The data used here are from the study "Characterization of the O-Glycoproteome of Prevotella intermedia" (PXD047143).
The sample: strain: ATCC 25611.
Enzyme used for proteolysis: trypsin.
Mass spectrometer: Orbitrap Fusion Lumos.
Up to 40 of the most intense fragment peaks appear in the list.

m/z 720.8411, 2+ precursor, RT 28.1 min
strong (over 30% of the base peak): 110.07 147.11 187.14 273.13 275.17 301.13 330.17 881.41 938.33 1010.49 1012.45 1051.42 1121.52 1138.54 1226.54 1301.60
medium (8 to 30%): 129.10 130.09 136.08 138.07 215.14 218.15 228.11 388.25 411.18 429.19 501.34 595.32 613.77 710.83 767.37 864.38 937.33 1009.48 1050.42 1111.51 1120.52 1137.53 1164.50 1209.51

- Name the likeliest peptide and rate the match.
  TIDVMNGDEYRK
Probability correct: 0.99
Alternative assignments: nothing close

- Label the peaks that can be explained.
  129.10 = y1-H2O; 130.09 = y1-NH3; 136.08 = immonium Y; 147.11 = y1; 187.14 = a2; 215.14 = b2; 330.17 = b3; 595.32 = y4; 613.77 = y10²⁺; 767.37 = y6; 864.38 = y7-NH3; 881.41 = y7; 1012.45 = y8; 1111.51 = y9; 1209.51 = y10-NH3; 1226.54 = y10

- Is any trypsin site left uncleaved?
  Missed after R11; count 1.